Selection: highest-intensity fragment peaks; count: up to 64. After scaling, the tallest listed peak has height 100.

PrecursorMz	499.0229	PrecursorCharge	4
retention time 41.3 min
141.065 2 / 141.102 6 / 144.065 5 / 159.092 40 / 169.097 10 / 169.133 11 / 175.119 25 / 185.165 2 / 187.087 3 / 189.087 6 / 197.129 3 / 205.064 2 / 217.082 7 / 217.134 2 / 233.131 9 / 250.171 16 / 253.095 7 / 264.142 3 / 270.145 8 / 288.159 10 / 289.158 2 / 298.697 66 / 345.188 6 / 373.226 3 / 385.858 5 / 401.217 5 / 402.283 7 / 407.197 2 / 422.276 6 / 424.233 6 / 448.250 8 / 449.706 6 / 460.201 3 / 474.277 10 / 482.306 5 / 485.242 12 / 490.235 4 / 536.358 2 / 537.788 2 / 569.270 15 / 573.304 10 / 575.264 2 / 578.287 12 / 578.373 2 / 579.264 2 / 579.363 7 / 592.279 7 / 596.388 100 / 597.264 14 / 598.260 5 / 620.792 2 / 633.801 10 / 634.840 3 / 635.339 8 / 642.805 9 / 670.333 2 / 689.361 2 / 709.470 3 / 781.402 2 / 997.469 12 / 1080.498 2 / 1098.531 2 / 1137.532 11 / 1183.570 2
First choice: DTKDHPFGVWTLPPVKR, 99%
PTMs: none
Chemical formula: C93H141N25O24
Calculated monoisotopic mass: 1992.0581 Da
Matched intensity: 67%
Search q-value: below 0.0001
Protein match: Methyltransferase (CCNA_02340, A0A0H3CA74)
Neutral mass: 1992.062 Da
Order not shown by the fragments: D1-T2, K3-D4, P6-G8, V15-K16
Marked peaks: 175.119 y1, 402.283 y3, 250.171 y4²⁺, 596.388 y5, 298.697 y5²⁺, 709.470 y6, 217.082 b2, 460.201 b4, 597.264 b5, 449.706 b8²⁺, 997.469 b9, 592.279 b10²⁺, 642.805 b11²⁺, 482.306 y4-NH3, 579.363 y5-NH3, 490.235 b9-H2O²⁺, 633.801 b11-H2O²⁺, 189.087 a2, 569.270 a5, 169.133 internal-PV-CO, 197.129 internal-PV, 253.095 internal-DH, 401.217 internal-WTL, 422.276 internal-PPVK, 159.092 W immonium

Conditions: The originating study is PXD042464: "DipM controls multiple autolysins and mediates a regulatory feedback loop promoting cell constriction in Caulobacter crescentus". The sample was sourced from Caulobacter vibrioides. Formaldehyde-crosslinked cells grown in M2G with xylose were lysed (French press, Triton X-100), anti-FLAG magnetic bead pull-down, on-bead trypsin digestion, C18 cleanup, LC-MS/MS on Q Exactive Plus. Sample conditions: strain: NA1000 derivative; material: cells; extract: anti-FLAG co-immunoprecipitation after formaldehyde crosslinking. The digestion used trypsin. Spectra from Q Exactive Plus, fragmentation method HCD.